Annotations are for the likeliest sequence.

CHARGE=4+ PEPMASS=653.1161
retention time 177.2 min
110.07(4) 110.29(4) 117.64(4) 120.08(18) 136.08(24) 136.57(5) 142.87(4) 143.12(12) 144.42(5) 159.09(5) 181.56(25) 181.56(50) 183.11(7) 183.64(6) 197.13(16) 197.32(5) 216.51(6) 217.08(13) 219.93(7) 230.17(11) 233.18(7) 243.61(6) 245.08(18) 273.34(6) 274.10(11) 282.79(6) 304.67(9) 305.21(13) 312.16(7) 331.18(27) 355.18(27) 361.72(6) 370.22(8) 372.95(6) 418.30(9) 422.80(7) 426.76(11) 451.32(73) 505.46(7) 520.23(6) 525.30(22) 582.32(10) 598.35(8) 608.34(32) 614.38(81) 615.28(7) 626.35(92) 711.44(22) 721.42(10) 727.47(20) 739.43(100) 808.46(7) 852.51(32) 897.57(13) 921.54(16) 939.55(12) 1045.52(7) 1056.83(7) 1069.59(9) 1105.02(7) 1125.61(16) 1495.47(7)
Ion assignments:
| m/z | ion |
|---|---|
| 451.32 | y1 |
| 614.38 | y2 |
| 727.47 | y3 |
| 897.57 | y5 |
| 525.30 | b2 |
| 626.35 | b3 |
| 739.43 | b4 |
| 852.51 | b5 |
| 939.55 | b6 |
| 1125.61 | b8 |
| 608.34 | b3-H2O |
| 721.42 | b4-H2O |
| 921.54 | b6-H2O |
| 598.35 | a3 |
| 711.44 | a4 |
| 217.08 | internal SE |
| 245.08 | internal DE |
| 274.10 | internal SEG |
| 136.08 | Y immonium |
| 305.21 | tag ion |
Possible peptides:
- (tmtpro)-GYTLLSEGIDEMVGIIYK(tmtpro) (near certain, 99%)
Modifications: a TMTpro tag on the N-terminus and a TMTpro tag on K18 | Precursor mass error: +1.3 ppm | Source protein: U5 small nuclear ribonucleoprotein 200 kDa helicase (SNRNP200, O75643) | Location: 86-103 | Species: Homo sapiens

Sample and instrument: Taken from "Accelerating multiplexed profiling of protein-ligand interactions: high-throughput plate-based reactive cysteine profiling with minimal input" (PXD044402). Organism: Homo sapiens. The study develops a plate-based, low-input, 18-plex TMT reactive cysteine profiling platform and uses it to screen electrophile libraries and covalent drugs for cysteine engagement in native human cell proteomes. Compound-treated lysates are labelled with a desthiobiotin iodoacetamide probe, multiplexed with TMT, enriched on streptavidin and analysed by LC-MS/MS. Conditions of this sample: strain: HEK293T; material: cell lysate; extract: DBIA-labelled cysteine peptides, streptavidin enrichment. The proteins were cleaved with trypsin. The spectra come from Orbitrap Eclipse, and fragmentation was by HCD.